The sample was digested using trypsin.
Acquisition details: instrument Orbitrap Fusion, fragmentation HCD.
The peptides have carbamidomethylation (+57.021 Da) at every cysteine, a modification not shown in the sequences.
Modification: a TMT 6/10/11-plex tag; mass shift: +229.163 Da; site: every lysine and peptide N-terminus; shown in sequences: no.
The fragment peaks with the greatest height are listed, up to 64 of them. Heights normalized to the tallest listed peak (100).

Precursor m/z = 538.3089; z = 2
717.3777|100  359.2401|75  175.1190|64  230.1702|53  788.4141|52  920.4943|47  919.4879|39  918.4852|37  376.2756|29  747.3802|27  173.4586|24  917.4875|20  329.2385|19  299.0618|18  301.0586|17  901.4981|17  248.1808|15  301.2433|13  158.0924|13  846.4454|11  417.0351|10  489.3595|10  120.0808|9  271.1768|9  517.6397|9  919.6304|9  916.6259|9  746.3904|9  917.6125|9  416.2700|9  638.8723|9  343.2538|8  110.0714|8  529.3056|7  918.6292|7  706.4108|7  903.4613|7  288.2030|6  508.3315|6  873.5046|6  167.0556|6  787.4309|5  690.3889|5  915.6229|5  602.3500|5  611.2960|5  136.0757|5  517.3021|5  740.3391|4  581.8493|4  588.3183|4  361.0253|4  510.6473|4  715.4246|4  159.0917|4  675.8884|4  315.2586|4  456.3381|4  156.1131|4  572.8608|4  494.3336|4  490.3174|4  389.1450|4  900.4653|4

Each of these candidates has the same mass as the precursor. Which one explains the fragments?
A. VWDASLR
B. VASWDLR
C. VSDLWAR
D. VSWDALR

Answer: D (VSWDALR). Matched b and y ions by option: 6 for A, 6 for B, 5 for C and 10 for D.

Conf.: firm
Explained peaks:
y1-17 158.09
imm W 159.09
y1 175.12
whole tag 230.17
y2-17 271.18
y2 288.20
a1 301.24
b1 329.24
y3 359.24
int SWD 389.15
b2 416.27
prec-18^2+ 529.31
b3 602.35
b4 717.38
y6 747.38
b5 788.41
a6 873.50
b6 901.50